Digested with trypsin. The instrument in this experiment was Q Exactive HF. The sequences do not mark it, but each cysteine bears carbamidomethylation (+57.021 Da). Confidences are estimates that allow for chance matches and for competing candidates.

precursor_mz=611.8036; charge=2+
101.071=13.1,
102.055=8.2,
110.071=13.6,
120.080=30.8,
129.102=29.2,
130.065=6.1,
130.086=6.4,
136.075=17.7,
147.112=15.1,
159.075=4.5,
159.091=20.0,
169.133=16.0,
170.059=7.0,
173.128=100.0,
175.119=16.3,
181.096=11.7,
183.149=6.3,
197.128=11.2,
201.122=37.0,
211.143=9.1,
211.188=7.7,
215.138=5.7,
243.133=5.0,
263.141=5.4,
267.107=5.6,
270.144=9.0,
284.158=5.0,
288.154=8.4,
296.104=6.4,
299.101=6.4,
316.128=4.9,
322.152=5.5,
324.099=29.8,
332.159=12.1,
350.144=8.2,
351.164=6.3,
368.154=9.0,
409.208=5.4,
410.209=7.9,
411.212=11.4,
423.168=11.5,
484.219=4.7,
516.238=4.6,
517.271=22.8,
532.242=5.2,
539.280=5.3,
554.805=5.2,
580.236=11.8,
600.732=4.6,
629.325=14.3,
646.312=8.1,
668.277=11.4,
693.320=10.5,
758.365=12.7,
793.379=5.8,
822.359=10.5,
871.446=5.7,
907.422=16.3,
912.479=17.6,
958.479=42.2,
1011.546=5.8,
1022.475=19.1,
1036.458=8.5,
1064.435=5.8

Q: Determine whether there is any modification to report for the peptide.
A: Yes, the peptide is modified: oxidation on M9.

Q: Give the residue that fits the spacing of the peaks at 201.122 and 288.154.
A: The gap equals 87.032 and corresponds to serine (S), which has a residue mass of 87.032.

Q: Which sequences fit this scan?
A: TVSLEIEEM[Oxidation]R
How sure: 0.99
Other candidates: nothing close

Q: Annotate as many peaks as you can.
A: 102.055 [immonium E], 173.128 [a2], 175.119 [y1], 201.122 [b2], 270.144 [b3-H2O], 288.154 [b3], 322.152 [y2], 516.238 [y4-CH4SO], 580.236 [y4], 629.325 [y5-CH4SO], 693.320 [y5], 758.365 [y6-CH4SO], 822.359 [y6], 871.446 [y7-CH4SO], 958.479 [y8-CH4SO], 1022.475 [y8]